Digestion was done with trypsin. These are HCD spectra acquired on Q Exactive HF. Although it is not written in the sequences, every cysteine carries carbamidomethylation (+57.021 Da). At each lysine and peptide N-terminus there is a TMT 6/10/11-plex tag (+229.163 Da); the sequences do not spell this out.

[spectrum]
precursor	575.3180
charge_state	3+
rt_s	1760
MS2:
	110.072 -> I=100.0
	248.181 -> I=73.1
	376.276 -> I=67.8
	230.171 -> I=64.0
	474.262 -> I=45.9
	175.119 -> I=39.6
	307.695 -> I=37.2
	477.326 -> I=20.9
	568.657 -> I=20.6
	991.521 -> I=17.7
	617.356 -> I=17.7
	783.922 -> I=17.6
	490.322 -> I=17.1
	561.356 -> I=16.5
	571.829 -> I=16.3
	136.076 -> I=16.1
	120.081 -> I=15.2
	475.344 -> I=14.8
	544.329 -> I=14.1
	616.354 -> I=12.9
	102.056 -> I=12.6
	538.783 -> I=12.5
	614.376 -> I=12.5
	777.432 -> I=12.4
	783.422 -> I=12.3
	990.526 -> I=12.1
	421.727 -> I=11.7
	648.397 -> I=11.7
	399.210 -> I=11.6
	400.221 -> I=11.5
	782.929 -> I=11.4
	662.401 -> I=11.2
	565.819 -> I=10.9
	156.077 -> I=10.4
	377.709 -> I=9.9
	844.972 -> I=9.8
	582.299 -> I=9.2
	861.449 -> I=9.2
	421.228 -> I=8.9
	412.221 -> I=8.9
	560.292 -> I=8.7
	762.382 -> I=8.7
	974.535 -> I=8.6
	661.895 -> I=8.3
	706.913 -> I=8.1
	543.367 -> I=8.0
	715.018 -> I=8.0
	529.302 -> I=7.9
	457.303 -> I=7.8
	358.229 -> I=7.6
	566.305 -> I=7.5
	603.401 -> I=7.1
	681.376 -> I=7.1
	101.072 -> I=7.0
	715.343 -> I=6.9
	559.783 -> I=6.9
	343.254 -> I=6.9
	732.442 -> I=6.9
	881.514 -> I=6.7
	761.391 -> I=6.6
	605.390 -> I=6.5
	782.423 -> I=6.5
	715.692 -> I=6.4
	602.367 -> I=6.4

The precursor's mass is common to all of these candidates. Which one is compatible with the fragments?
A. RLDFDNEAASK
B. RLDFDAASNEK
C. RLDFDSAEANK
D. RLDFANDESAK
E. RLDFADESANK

E
b and y ions that find a matching peak: 6 for A, 5 for B, 6 for C, 3 for D and 8 for E.

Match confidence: 99%
Peak identities: 102.056 imm(E) | 120.081 imm(F) | 230.171 whole tag | 307.695 b3++ | 376.276 y1 | 474.262 b6++ | 490.322 y2 | 538.783 b7++ | 544.329 y3-NH3 | 561.356 y3 | 582.299 b8++ | 777.432 y5